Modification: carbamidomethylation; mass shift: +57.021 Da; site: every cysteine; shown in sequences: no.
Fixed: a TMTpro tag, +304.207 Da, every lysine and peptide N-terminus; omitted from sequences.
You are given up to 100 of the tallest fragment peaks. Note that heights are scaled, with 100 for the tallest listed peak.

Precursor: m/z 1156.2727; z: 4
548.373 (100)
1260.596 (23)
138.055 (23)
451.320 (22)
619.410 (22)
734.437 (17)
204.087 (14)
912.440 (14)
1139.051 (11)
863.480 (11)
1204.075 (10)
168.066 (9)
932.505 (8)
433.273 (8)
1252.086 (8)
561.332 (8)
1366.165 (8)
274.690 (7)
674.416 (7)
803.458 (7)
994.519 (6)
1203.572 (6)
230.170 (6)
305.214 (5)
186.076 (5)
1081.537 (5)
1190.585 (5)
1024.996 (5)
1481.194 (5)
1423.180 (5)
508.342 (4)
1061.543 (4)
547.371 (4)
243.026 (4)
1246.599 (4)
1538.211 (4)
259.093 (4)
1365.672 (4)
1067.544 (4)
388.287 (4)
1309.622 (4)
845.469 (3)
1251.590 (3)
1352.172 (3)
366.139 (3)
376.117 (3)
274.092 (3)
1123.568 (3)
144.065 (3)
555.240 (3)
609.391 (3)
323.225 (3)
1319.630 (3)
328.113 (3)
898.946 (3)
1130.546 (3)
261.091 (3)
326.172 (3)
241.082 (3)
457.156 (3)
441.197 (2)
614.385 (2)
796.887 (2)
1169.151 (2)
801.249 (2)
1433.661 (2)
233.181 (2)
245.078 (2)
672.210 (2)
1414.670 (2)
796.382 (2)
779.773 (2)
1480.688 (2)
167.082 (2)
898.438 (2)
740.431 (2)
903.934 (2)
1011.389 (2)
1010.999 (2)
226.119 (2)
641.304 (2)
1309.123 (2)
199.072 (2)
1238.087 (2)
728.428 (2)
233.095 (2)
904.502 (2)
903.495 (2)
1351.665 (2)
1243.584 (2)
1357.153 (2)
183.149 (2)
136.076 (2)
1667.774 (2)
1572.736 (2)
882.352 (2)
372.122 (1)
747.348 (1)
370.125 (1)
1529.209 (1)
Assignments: 548.373 y2 | 1260.596 b18++ | 451.320 y1 | 619.410 y3 | 734.437 y4 | 912.440 b12++ | 1139.051 b16++ | 863.480 y5 | 1204.075 b17++ isotope | 932.505 b5 | 433.273 b1 | 1252.086 b18-NH3++ | 561.332 b2 | 1366.165 b20++ isotope | 274.690 y2++ | 674.416 b3 | 803.458 b4 | 994.519 y6 | 1203.572 b17++ | 305.214 intact tag | 1081.537 b15++ | 1190.585 b7 | 1024.996 b14++ | 1481.194 b22++ isotope | 1423.180 b21++ | 1061.543 b6 | 259.093 int. EE | 1365.672 b20++ | 1309.622 b19++ isotope | 845.469 y5-H2O | 1251.590 b18-H2O++ | 376.117 int. MED | 1123.568 y7 | 555.240 int. PLDDN | 1319.630 b8 | 1130.546 b16-NH3++ | 261.091 int. EM | 326.172 int. PLD | 241.082 int. EE-H2O | 441.197 int. PLDD | 1433.661 b9 | 245.078 int. DE | 1414.670 b21-NH3++ | 1480.688 b22++ | 903.934 b12-NH3++ | 226.119 int. PQ | 1309.123 b19++ | 233.095 int. EM-CO | 904.502 a5 | 1357.153 b20-NH3++ | 1667.774 b11 | 1529.209 b23-NH3++
Candidate sequences:
* QQLEEEEENFSRPQIDENPLDDNS(ph)EEEMEDAPK | firm, 99%
PTMs: phosphorylation on S24
Calculated monoisotopic mass: 4621.0460 Da
Share of listed intensity explained: 71%
Bonds covered: 27 of 32
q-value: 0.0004
From protein: DnaJ homolog subfamily C member 21 (DNAJC21, Q5F1R6)
Protein positions: 347-379
Measured neutral mass: 4621.062 Da
Order not shown by the fragments: F10-S11, P13-Q14, N23-E26

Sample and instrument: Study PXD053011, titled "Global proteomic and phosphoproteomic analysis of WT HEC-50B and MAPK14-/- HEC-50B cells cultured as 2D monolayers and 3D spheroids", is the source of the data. Material from Homo sapiens was analysed. Recorded for this sample: strain: HEC-50B; material: cells; time: 12 days culture; extract: phosphopeptides (Fe-NTA enrichment); mixed conditions: wild type and MAPK14 knockout, 2D monolayer and 3D spheroid; fraction: 2. The digesting enzyme was trypsin. MS/MS on Orbitrap Exploris 480, fragmentation by HCD.